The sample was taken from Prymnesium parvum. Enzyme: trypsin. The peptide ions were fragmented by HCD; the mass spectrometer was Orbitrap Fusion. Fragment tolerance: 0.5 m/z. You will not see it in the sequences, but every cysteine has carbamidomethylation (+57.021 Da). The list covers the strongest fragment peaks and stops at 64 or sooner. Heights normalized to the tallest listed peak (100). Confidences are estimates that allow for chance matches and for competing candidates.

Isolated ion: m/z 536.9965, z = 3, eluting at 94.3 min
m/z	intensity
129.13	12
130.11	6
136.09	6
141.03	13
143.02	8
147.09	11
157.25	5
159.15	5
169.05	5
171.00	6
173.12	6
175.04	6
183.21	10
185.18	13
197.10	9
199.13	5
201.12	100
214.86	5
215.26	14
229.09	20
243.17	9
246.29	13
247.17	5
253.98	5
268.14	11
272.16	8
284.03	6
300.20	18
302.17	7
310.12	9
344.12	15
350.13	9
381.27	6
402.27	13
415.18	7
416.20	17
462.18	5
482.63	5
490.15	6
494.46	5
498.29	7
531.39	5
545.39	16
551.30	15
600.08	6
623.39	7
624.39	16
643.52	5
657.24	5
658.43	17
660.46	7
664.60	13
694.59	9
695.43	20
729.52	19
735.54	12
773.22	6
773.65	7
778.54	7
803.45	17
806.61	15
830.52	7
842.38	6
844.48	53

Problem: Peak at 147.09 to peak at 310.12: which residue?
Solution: The interval measures 163.03 and matches tyrosine (Y), residue mass 163.06.

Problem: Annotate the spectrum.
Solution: 147.09 y1; 310.12 y2; 803.45 y7; 402.27 y7++; 551.30 b5; 664.60 b6; 735.54 b7; 806.61 b8; 129.13 a1 or y1-H2O; 136.09 immonium Y

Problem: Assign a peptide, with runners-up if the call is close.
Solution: RPPSLLAAPAVLLYK
Match confidence: confident

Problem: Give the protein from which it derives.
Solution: Uncharacterized protein (AB1Y20_011637, A0AB34IIS2), residues 36 to 50.

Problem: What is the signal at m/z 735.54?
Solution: Ion: b7. m/z: 735.54. Corresponds to the first 7 residues (RPPSLLA), charge 1+.

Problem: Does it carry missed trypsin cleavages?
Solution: None.

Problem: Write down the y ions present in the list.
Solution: y1, y2 and y7.